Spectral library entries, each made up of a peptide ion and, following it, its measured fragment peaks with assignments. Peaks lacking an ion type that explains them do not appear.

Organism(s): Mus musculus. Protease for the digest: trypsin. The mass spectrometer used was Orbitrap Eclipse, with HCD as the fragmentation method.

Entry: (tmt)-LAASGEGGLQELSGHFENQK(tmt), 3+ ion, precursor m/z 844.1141
110.071 Th / 47.7 = imm(H); 167.093 Th / 11.5 = int. GH-CO; 187.071 Th / 5.9 = int. GE; 195.088 Th / 13.2 = int. GH; 230.170 Th / 90.1 = whole tag; 242.150 Th / 5.8 = int. LQ;
257.140 Th / 8.9 = int. HF-CO; 258.108 Th / 11.3 = int. QE; 282.120 Th / 12.0 = int. SGH; 285.135 Th / 10.1 = int. HF; 315.259 Th / 19.3 = a1; 343.254 Th / 33.5 = b1;
376.276 Th / 32.0 = y1; 386.297 Th / 5.9 = a2; 414.292 Th / 35.7 = b2; 485.329 Th / 35.4 = b3; 487.308 Th / 6.0 = y2-NH3; 504.335 Th / 18.4 = y2;
516.278 Th / 5.5 = y6++; 572.361 Th / 25.3 = b4; 601.351 Th / 5.4 = y3-NH3; 618.378 Th / 32.3 = y3; 629.383 Th / 22.6 = b5; 729.410 Th / 7.0 = y4-H2O;
730.429 Th / 9.1 = a6; 747.420 Th / 38.8 = y4; 758.425 Th / 29.0 = b6; 815.446 Th / 22.5 = b7; 854.457 Th / 6.2 = b8-H2O; 872.468 Th / 100.0 = b8;
894.488 Th / 45.4 = y5; 957.557 Th / 16.5 = a9; 985.552 Th / 34.8 = b9; 1031.547 Th / 8.1 = y6; 1088.569 Th / 11.1 = y7; 1113.610 Th / 15.6 = b10;
1175.601 Th / 15.1 = y8; 1242.652 Th / 17.0 = b11
Confidence: 99%